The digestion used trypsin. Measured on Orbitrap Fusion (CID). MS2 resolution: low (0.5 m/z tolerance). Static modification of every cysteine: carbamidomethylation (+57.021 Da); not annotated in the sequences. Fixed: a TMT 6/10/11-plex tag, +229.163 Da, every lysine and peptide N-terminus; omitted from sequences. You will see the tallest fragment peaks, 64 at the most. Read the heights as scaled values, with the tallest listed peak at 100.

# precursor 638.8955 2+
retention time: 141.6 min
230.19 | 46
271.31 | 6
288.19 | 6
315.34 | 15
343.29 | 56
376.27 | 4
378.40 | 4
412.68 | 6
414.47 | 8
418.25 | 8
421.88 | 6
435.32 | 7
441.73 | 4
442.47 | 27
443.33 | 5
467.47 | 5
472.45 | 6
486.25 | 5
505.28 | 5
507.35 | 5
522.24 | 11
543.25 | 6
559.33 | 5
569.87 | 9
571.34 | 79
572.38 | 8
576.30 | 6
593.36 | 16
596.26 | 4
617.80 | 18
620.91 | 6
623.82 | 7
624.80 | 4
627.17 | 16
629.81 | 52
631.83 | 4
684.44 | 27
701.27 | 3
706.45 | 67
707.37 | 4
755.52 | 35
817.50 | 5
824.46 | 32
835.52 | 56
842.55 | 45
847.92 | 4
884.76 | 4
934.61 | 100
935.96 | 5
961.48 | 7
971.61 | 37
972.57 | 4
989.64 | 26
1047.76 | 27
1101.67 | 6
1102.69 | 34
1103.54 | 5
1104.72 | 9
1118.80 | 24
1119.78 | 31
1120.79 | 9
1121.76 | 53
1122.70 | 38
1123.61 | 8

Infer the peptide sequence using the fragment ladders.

In neutral form, the 2+ precursor at m/z 638.8955 has a mass of 1275.776 Da.

Reading the y ions from the C-terminus, with water plus a proton (19.018) as the start:
y2 288.19: +269.17 = possibly L/I + R
y3 435.32: +147.13 = F
y(n) 706.45: +271.13 = possibly D + R
y(n) 835.52: +129.07 = E
y(n) 934.61: +99.09 = V
The last y ion falls 342.17 short of MH+, which corresponds to L/I with the terminal +229.16

We read the b series from the N-terminus, starting from a proton (1.007):
b1 343.29: +342.28 = L/I with the terminal +229.16
b2 442.47: +99.18 = V
b3 571.34: +128.87 = E
b(n) 842.55: +271.21 = possibly D + R
b(n) 989.64: +147.09 = F
b(n) 1102.69: +113.05 = L/I
Gap from the last b ion to MH+ - H2O: 156.08 = R

Partial sequence: LVE{271.21}FLR. Each L may be isoleucine.

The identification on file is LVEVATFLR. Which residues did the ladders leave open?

271.21 = VAT (calculated 271.153)
Its calculated mass is 1275.775 Da, and the precursor gives 1275.776.

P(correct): 98%
Fragment assignments: {"288.19": "y2", "315.34": "a1", "343.29": "b1", "414.47": "a2", "418.25": "y3-NH3 or y7++", "435.32": "y3", "442.47": "b2", "443.33": "b2 isotope", "571.34": "b3", "572.38": "b3 isotope", "629.81": "prec-H2O++", "706.45": "y6", "707.37": "y6 isotope", "817.50": "y7-H2O", "835.52": "y7", "842.55": "b6", "934.61": "y8", "971.61": "b7-H2O", "972.57": "b7-H2O isotope", "989.64": "b7", "1102.69": "b8", "1103.54": "b8 isotope"}